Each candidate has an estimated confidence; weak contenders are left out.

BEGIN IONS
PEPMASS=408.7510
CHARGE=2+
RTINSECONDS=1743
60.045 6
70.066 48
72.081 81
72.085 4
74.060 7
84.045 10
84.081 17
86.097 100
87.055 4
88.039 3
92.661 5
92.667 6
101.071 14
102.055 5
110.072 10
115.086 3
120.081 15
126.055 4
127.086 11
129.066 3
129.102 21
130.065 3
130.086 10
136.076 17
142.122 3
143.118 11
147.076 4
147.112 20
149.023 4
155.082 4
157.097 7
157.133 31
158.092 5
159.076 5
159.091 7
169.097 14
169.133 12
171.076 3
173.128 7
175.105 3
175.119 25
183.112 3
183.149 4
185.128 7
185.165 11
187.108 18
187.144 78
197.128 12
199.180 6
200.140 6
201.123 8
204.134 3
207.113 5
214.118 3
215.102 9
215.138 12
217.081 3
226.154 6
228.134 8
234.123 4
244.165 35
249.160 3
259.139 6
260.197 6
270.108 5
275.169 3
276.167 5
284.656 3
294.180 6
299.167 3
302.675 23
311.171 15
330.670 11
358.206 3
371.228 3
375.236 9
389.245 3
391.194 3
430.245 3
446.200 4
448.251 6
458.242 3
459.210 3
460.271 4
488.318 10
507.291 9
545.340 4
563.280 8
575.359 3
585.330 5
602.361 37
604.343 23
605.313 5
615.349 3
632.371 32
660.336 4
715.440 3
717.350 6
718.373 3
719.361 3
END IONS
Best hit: TLNSLLR - 75%; TLIDKAR - 20%
Observed mass: 815.487 Da
Peak assignments (first sequence): 175.12 is y1, 488.32 is y4, 602.36 is y5, 715.44 is y6, 215.14 is b2, 158.09 is y1-NH3, 585.33 is y5-NH3, 197.13 is b2-H2O, 311.17 is b3-H2O, 74.06 is a1, 187.14 is a2, 60.05 is immonium S, 86.10 is immonium L/I, 87.06 is immonium N

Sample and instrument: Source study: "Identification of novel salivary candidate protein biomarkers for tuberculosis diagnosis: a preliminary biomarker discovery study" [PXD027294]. The sample was obtained from Homo sapiens. Saliva from people presenting with symptoms suggestive of tuberculosis was profiled by label-free shotgun proteomics to find candidate diagnostic protein biomarkers. Eleven confirmed TB cases were age-matched with eleven patients with other respiratory diseases, and pooled TB and non-TB samples were also run. The sample: material: saliva. Proteolysis: trypsin. Instrument: Q Exactive (fragmentation by HCD).